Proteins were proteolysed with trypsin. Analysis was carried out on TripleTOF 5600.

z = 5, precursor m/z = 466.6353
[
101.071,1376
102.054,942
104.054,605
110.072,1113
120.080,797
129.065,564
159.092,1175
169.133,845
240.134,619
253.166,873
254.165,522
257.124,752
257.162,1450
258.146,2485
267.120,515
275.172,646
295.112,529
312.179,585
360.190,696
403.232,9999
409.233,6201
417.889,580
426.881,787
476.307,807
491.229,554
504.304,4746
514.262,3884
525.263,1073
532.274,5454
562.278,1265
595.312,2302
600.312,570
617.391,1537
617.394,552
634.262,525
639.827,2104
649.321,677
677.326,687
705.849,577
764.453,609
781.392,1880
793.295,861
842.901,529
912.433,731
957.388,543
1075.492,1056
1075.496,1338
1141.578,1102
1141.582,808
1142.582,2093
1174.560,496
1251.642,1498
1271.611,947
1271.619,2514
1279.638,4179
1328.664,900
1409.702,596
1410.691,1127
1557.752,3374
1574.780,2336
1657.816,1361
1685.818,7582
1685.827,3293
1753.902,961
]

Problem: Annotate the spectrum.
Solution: 275.172: y2 +QK, 403.232: y4 +GA, 532.274: y5 +E, 504.304: b4, 617.391: b5 +I, 764.453: b6 +F, 1141.578: b9 +FDD, 639.827: b10 2+ +H, 426.881: b10 3+, 1409.702: b11 +M, 842.901: b13 2+ +FQ, 562.278: b13 3+, 257.162: y2-H2O, 258.146: y2-NH3, 514.262: y5-H2O, 253.166: b2-NH3, 257.124: internal GAQ, 101.071: Imm-Q, 102.054: Imm-E, 104.054: Imm-M, 110.072: Imm-H, 120.080: Imm-F

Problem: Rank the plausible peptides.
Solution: IRPHIFFDDHMFQIEGAQK
Conf.: 99%

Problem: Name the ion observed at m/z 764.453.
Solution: What appears at m/z 764.453 is b6, namely the first 6 residues (IRPHIF), charge 1+.

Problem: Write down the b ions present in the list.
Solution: b4, b5, b6, b9, b10, b11 and b13.